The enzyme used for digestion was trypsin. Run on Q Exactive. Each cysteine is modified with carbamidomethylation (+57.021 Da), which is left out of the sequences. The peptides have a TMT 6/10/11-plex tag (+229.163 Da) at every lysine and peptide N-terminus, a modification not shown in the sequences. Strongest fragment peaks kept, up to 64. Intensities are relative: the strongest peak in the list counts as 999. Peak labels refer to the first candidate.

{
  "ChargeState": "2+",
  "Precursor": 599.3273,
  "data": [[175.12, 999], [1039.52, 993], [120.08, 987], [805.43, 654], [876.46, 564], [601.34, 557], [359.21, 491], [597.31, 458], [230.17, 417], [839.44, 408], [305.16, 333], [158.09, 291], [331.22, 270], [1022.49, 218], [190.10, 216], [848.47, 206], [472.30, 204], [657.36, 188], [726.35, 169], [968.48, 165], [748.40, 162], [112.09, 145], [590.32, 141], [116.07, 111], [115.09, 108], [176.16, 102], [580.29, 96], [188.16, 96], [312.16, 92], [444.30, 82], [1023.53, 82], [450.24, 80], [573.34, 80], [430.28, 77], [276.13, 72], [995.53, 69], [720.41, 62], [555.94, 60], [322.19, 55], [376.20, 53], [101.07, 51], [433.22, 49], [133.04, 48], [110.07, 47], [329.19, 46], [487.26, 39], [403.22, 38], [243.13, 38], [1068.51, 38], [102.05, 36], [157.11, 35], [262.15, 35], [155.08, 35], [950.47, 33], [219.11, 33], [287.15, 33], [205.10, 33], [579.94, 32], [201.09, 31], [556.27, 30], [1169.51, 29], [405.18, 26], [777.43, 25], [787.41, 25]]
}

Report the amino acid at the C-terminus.
Arginine, i.e. R.

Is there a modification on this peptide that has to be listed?
Modifications to report: none.

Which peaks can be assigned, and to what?
175.12 -> y1 | 120.08 -> immonium F | 805.43 -> b5 | 876.46 -> b6 | 601.34 -> b3 | 359.21 -> b1 | 597.31 -> y5 | 230.17 -> tag ion | 839.44 -> y7 | 305.16 -> y2-17 | 158.09 -> y1-17 | 331.22 -> a1 | 848.47 -> a6 | 472.30 -> b2 | 726.35 -> y6 | 748.40 -> b4 | 112.09 -> immonium R-17 | 590.32 -> prec-18(2+) | 580.29 -> y5-17 | 444.30 -> a2 | 1023.53 -> b7 | 450.24 -> y4 | 573.34 -> a3 | 276.13 -> int(FGA) | 995.53 -> a7 | 720.41 -> a4 | 322.19 -> y2 | 376.20 -> y3-17 | 433.22 -> y4-17 | 243.13 -> int(IE) | 102.05 -> immonium E | 157.11 -> y1-18 | 219.11 -> int(AF) | 205.10 -> int(FG) | 405.18 -> int(EFGA) | 777.43 -> a5 | 787.41 -> b5-18

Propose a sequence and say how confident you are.
#1 EIEFGAFR: secure

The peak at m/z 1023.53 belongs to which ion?
Peak at m/z 1023.53, assigned b7: the first 7 residues (EIEFGAF), charge 1+.